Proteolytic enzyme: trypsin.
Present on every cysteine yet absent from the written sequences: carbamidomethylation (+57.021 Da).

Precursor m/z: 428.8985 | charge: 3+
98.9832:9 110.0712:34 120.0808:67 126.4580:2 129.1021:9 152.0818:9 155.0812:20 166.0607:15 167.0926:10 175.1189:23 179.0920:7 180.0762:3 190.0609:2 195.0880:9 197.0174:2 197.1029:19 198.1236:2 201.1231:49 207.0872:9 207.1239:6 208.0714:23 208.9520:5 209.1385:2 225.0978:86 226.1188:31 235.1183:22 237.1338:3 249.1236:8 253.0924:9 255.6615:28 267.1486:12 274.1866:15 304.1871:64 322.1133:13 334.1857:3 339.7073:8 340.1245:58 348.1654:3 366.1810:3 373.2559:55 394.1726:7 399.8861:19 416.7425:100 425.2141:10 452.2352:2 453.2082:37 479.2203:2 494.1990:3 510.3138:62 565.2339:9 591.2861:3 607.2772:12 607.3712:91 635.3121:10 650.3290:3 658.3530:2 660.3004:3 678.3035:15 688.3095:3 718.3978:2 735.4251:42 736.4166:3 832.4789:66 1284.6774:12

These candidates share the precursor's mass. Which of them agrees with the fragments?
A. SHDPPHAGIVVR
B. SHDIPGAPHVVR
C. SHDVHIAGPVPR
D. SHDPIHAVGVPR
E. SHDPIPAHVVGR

The peptide is SHDIPGAPHVVR (B). Totals of matched b and y ions: 5 for A, 15 for B, 3 for C, 4 for D and 4 for E.

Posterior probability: 99%
Peak assignments:
110.0712 → Imm-H
155.0812 → internal PG
175.1189 → y1
197.1029 → a2
207.0872 → b2-H2O
207.1239 → internal PH-CO
209.1385 → internal HV-CO
225.0978 → b2
226.1188 → internal PGA
235.1183 → internal PH
237.1338 → internal HV
253.0924 → internal HD
255.6615 → y4++
274.1866 → y2
304.1871 → y5++
322.1133 → b3-H2O
334.1857 → internal PHV
339.7073 → y6++
340.1245 → b3
373.2559 → y3
399.8861 → y11+++
416.7425 → y8++
425.2141 → a4
453.2082 → b4
510.3138 → y4
607.2772 → b6
607.3712 → y5
718.3978 → y7-NH3
735.4251 → y7
832.4789 → y8
1284.6774 → prec